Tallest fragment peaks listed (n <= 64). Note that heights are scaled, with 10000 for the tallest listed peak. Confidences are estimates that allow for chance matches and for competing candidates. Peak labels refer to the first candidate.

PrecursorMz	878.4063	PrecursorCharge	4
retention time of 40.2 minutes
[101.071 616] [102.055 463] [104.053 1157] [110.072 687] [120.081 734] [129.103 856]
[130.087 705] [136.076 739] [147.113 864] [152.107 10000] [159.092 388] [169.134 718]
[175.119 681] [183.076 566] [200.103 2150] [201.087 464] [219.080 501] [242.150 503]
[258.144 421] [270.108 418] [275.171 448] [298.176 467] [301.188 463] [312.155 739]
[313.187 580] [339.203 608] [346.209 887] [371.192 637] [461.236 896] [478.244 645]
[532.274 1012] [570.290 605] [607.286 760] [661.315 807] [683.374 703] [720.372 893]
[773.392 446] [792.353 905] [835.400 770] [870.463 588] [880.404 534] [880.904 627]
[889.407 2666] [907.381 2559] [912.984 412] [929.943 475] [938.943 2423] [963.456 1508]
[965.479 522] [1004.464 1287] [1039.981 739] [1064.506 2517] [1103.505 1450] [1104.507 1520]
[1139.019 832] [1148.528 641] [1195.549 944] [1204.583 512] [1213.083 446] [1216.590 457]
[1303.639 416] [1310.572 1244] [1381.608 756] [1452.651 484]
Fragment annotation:
147.113,y(1)
275.171,y(2)
346.209,y(3)
461.236,y(4)
532.274,y(5)
661.315,y(6)
792.353,y(7)
907.381,y(8)
1103.505,y(9)
1216.590,y(10)
889.407,b(16)++
938.943,b(17)++
1004.464,b(18)++
1039.981,b(19)++
1104.507,b(20)++
129.103,y(1)-H2O
130.087,y(1)-NH3
258.144,y(2)-NH3
880.404,b(16)-H2O++
880.904,b(16)-NH3++
929.943,b(17)-H2O++
1139.019,b(21)-H2O++
1195.549,b(22)-H2O++
102.055,a(1)
183.076,internal-EA-H2O
200.103,internal-AQ
201.087,internal-EA
312.155,internal-K(+68.03)D
313.187,internal-VNV
101.071,immonium Q
104.053,immonium M
110.072,immonium H
Best hit: ENSQEAHEAIRPSDVNVMAESLK(+68.03)DMEADAQK
Confidence: 99%
Lower-ranked matches: none close
Modified residues: crotonylation on K23; Monoisotopic mass: 3509.6039 Da; Mass error: -2.2 ppm; Cleavages seen: 15 of 30; Neutral mass: 3509.596 Da; Stretches of unproven order: E1-N16

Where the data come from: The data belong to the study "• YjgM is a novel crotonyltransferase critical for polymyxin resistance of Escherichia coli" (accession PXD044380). This one is from Escherichia coli. The digestion used trypsin. Acquisition: HCD on Q Exactive.